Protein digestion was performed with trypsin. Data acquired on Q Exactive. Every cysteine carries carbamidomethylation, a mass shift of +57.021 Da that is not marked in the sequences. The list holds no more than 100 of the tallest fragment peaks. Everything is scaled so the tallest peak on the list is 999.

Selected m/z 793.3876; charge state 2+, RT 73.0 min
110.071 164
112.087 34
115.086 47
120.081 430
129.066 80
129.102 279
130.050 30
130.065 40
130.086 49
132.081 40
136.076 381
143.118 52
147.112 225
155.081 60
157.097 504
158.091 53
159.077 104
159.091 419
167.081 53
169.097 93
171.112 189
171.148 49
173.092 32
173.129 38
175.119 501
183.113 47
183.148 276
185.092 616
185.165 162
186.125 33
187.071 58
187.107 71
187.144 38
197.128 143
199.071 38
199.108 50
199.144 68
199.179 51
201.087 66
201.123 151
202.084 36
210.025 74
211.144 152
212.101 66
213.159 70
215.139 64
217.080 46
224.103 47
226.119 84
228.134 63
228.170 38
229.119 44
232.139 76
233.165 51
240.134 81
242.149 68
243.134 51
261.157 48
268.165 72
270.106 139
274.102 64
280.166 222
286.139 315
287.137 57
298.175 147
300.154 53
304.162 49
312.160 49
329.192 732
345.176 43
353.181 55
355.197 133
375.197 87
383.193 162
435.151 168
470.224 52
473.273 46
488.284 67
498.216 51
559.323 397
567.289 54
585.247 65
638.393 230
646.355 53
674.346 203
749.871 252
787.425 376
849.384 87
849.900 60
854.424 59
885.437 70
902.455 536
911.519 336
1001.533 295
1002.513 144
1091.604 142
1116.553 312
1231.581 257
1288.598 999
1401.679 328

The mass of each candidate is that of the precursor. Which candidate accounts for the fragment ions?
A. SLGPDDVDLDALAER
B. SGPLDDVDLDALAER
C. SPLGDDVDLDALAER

C, i.e. SPLGDDVDLDALAER.

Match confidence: 99%
Peak labels: 112.087 = immonium R-NH3 | 143.118 = internal LG-CO | 157.097 = a2 | 158.091 = y1-NH3 | 159.077 = internal DA-CO | 167.081 = b2-H2O | 171.112 = internal LG | 173.092 = internal AE-CO | 175.119 = y1 | 183.148 = internal PL-CO | 185.092 = b2 | 187.071 = internal DA | 201.087 = internal AE | 201.123 = internal DL-CO | 211.144 = internal PL | 229.119 = internal DL | 268.165 = internal PLG | 280.166 = b3-H2O | 286.139 = internal LGD | 287.137 = y2-NH3 | 298.175 = b3 | 300.154 = internal LDA | 304.162 = y2 | 355.197 = b4 | 375.197 = y3 | 383.193 = internal PLGD | 470.224 = b5 | 488.284 = y4 | 498.216 = internal PLGDD | 559.323 = y5 | 585.247 = b6 | 674.346 = y6 | 749.871 = y14 2+ | 787.425 = y7 | 885.437 = y8-NH3 | 902.455 = y8 | 1001.533 = y9 | 1116.553 = y10 | 1231.581 = y11 | 1288.598 = y12 | 1401.679 = y13